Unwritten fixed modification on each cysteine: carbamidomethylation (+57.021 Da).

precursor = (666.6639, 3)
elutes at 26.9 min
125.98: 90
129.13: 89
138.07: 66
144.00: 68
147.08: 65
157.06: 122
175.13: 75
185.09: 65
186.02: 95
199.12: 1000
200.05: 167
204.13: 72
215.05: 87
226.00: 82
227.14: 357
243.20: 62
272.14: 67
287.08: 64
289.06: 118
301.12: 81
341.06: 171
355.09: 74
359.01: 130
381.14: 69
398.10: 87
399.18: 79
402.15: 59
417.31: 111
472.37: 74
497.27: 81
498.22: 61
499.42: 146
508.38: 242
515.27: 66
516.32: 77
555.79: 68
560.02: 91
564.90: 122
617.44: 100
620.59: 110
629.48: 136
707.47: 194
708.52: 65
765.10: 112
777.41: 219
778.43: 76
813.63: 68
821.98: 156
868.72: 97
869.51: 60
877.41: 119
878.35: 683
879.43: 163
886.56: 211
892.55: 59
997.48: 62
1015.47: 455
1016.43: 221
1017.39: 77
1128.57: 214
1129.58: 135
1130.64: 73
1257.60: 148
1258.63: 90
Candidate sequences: {"LIENDGVEIHTCTVQGGR": "99%"}
Mods: only the fixed ones
Elemental formula: C82H136N26O30S
Mass error: +3.1 ppm
Explained intensity: 69%
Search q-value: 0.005
Taxon: Sus scrofa
Precursor neutral mass: 1996.970 Da
Specificity: one end was not made by the enzyme
Order taken from the database: G6-V7
Peak assignments:
125.98: 90 [?]
129.13: 89 [?]
138.07: 66 [?]
144.00: 68 [?]
147.08: 65 [?]
157.06: 122 [y1-H2O]
175.13: 75 [y1]
185.09: 65 [?]
186.02: 95 [?]
199.12: 1000 [a2]
200.05: 167 [?]
204.13: 72 [?]
215.05: 87 [y2-NH3]
226.00: 82 [?]
227.14: 357 [b2]
243.20: 62 [?]
272.14: 67 [y3-NH3]
287.08: 64 [?]
289.06: 118 [y3]
301.12: 81 [?]
341.06: 171 [?]
355.09: 74 [?]
359.01: 130 [?]
381.14: 69 [?]
398.10: 87 [?]
399.18: 79 [?]
402.15: 59 [?]
417.31: 111 [y4]
472.37: 74 [?]
497.27: 81 [?]
498.22: 61 [?]
499.42: 146 [y9-H2O 2+]
508.38: 242 [y9 2+]
515.27: 66 [?]
516.32: 77 [y5]
555.79: 68 [y10-H2O 2+]
560.02: 91 [?]
564.90: 122 [y10 2+]
617.44: 100 [y6]
620.59: 110 [?]
629.48: 136 [y11 2+]
707.47: 194 [y13 2+]
708.52: 65 [?]
765.10: 112 [y14 2+]
777.41: 219 [y7]
778.43: 76 [y7 M+1]
813.63: 68 [?]
821.98: 156 [y15 2+]
868.72: 97 [?]
869.51: 60 [?]
877.41: 119 [y16-H2O 2+]
878.35: 683 [y8]
879.43: 163 [y8 M+1]
886.56: 211 [y16 2+]
892.55: 59 [?]
997.48: 62 [y9-H2O]
1015.47: 455 [y9]
1016.43: 221 [y9 M+1]
1017.39: 77 [?]
1128.57: 214 [y10]
1129.58: 135 [y10 M+1]
1130.64: 73 [?]
1257.60: 148 [y11]
1258.63: 90 [y11 M+1]

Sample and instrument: The sample is from Sus scrofa domesticus. enzyme=trypsin. Data were collected with HCD fragmentation on Orbitrap Fusion. Fragment masses are of low resolution, good to about 0.5 m/z.